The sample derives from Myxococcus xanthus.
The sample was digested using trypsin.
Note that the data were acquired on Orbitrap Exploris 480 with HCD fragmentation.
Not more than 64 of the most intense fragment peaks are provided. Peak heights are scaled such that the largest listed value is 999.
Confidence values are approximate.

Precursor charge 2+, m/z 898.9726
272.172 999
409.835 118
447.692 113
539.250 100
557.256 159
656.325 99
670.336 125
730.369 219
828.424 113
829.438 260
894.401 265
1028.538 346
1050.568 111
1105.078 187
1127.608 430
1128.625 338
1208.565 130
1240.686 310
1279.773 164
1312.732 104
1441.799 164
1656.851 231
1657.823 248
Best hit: ENIEAIVQAVLETDPR
Reliability: 0.90
Mods: none
Theoretical neutral mass: 1795.9316 Da
Precursor mass error: -0.5 ppm
Matched intensity: 55%
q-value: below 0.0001
Protein: Polyprenol monophosphomannose synthase (HNV28_30845, A0A7Y4MUF6)
Position in protein: 15-30
Protein's organism: Myxococcus xanthus
Measured neutral mass: 1795.931 Da
Order not fixed by the main ion series: E1-A5, Q8-A9, L11-D14, P15-R16
Fragment matches:
272.17 y2
539.25 b5-H2O
557.26 b5
670.34 b6
730.37 y6
829.44 y7
1028.54 y9
1127.61 y10
1240.69 y11